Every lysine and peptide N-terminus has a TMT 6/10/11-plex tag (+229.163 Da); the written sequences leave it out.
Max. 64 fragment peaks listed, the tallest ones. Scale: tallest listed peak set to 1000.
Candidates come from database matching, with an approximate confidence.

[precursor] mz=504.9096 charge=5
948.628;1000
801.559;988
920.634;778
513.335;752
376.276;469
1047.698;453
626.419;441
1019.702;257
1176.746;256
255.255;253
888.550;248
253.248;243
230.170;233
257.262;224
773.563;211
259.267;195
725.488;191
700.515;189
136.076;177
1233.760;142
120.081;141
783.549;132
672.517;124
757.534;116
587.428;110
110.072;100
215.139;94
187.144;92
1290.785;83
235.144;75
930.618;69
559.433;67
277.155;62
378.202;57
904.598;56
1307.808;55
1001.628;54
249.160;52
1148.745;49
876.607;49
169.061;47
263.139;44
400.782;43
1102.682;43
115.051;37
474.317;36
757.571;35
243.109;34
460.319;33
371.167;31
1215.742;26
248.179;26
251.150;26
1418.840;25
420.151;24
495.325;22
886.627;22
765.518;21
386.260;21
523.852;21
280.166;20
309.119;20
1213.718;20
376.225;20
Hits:
* KLTFVEGGQTLYVLHK (confidence 99%)
Modified residues: only the fixed ones
Error: +1.3 ppm
Share of listed intensity explained: 84%
Bond coverage: 15 of 15
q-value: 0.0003
Measured neutral mass: 2519.512 Da
Residues whose order the peaks leave open: none
Matched peaks: y1 (376.276) | y2 (513.335) | y3 (626.419) | y4 (725.488) | y5 (888.550) | y6 (1001.628) | y7 (1102.682) | b1 (587.428) | b2 (700.515) | b3 (801.559) | b4 (948.628) | b5 (1047.698) | b6 (1176.746) | b7 (1233.760) | b8 (1290.785) | b9 (1418.840) | y2-H2O (495.325) | y8-NH3 (1213.718) | b3-H2O (783.549) | b4-H2O (930.618) | b7-H2O (1215.742) | a1 (559.433) | a2 (672.517) | a3 (773.563) | a4 (920.634) | a5 (1019.702) | a6 (1148.745) | internal GG (115.051) | internal LT-CO (187.144) | internal LT (215.139) | internal YV-CO (235.144) | internal GGQ (243.109) | internal LY-CO (249.160) | internal LH (251.150) | internal YV (263.139) | internal LY (277.155) | internal LYV (376.225) | internal TLY (378.202) | Imm-H (110.072) | Imm-F (120.081) | Imm-Y (136.076) | whole tag (230.170)

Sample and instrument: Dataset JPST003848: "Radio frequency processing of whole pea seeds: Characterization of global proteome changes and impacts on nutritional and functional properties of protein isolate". Material from Lathyrus oleraceus subsp. oleraceus was analysed. Conditions of this sample: material: seed protein isolate. Peptides were produced with trypsin as the protease. The instrument in this experiment was Q Exactive.